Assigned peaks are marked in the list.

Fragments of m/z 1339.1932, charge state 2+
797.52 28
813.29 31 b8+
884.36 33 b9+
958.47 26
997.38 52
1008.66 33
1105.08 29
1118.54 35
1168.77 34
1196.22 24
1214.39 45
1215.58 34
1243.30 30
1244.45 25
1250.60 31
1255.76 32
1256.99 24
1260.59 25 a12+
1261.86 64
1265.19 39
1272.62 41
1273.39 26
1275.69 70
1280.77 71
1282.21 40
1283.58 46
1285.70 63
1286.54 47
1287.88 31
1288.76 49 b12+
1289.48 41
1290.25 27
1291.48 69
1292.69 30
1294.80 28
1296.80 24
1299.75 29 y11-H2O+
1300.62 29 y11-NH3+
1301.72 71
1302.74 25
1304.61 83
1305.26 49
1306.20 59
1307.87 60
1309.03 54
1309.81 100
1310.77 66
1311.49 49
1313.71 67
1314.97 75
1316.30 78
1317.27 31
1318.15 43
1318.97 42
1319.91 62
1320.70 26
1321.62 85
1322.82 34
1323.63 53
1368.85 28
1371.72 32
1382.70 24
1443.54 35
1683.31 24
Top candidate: AAEQEKVGAEFQALRAFLVEQEGR isolated at M+1 [very low]; [Carbamidomethyl]-GC[Carbamidomethyl]FKDTTPDELLSAVLTAVLQDVK [very low]
The fragments do not clearly separate these candidates.

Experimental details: Experimental condition: material: liver. Enzyme: trypsin. Fragmentation type: CID. Low-resolution MS/MS; allow 0.5 m/z on fragment masses.